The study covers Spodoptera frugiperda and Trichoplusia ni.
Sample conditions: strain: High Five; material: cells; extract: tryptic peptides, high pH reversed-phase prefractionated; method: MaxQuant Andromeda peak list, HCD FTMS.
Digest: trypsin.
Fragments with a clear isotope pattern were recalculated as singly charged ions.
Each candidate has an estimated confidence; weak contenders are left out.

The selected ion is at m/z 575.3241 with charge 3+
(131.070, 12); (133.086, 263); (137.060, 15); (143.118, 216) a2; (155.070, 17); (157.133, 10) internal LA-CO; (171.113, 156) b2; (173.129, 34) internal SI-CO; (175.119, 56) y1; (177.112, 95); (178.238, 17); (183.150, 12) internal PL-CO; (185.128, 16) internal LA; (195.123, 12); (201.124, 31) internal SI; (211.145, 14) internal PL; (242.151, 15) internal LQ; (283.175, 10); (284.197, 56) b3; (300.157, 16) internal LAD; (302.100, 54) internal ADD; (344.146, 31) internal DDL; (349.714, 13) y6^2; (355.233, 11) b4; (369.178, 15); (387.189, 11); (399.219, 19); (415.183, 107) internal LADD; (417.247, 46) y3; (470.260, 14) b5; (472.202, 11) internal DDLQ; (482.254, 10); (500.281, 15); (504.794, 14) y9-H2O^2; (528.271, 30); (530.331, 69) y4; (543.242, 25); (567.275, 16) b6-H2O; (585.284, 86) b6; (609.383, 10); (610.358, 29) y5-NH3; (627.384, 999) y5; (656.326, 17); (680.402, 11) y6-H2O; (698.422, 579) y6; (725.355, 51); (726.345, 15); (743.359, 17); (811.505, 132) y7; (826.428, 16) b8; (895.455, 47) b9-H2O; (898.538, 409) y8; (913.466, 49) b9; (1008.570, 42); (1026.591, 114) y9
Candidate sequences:
#1 AVLADDLQSIAPLLER | 99%
Mods: none
Error: -0.7 ppm
Bonds covered: 13 of 15
Precursor neutral mass: 1722.950 Da